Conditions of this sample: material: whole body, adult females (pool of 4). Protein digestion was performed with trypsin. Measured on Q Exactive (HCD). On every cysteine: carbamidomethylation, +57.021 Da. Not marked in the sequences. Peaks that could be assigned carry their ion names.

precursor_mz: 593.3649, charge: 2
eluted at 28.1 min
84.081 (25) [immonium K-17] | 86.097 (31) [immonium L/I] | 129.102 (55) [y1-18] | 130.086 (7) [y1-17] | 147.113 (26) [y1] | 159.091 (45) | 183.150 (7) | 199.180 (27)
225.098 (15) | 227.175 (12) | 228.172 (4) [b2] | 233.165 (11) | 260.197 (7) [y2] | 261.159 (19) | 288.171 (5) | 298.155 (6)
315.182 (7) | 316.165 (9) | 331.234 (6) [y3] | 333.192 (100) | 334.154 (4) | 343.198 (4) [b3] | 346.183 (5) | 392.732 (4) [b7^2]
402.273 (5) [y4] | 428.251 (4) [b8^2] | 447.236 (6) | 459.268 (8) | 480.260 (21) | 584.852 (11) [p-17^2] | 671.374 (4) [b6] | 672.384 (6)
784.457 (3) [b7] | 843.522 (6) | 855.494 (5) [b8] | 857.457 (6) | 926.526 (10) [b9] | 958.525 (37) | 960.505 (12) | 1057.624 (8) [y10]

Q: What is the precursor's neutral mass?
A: Take the m/z, subtract 1.00728, multiply what remains by 2, and you get 1184.715 Da.

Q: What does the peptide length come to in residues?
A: 11 amino acid residues.

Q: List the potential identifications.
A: KVDTQVLAAIK
Est. probability: 99%